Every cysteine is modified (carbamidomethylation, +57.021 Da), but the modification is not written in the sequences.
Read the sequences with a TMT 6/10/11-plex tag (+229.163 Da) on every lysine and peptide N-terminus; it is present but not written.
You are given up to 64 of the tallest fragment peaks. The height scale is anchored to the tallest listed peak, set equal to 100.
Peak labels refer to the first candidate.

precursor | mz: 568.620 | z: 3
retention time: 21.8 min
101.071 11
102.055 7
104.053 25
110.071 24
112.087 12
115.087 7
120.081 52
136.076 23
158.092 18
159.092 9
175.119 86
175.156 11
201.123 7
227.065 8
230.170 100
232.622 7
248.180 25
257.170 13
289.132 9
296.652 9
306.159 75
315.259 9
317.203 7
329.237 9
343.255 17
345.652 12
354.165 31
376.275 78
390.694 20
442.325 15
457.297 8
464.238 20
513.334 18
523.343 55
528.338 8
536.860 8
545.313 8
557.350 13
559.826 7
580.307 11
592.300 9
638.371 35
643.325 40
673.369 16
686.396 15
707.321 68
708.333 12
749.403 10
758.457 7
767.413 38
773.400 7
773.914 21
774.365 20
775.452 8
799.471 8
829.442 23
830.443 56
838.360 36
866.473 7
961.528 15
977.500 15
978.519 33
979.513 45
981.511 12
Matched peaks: y(1) +K at 376.275, y(2) +F at 523.343, y(3) +D at 638.371, y(4) +E at 767.413, y(5) +V at 866.473, b(1) +S at 317.203, b(2) +M(ox) at 464.238, b(3) +Q at 592.300, b(4) +D at 707.321, b(5) +M at 838.360, y(4)-H2O at 749.403, y(6)-H2O at 979.513, b(4)-CH4SO at 643.325, b(5)-CH4SO at 774.365, immonium Q at 101.071, immonium E at 102.055, immonium M at 104.053, immonium F at 120.081, tag ion at 230.170
Top hit: SM(ox)QDMVEDFK - near certain, 99%
Modifications: oxidation on M2 | Intensity explained: 46% | Backbone bonds with an ion: 9 of 9 | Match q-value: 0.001 | Protein match: Type II alpha-keratin IIA (KRT5, Q6PVZ5) | Residues: 252-261 | Organism: Gallus gallus | Neutral mass: 1702.838 Da | Order not fixed by the main ion series: none

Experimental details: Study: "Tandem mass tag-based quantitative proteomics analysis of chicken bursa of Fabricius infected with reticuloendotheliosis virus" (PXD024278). Species of origin: Gallus gallus. The enzyme used for digestion was trypsin. Instrument: Q Exactive Plus (fragmentation by HCD).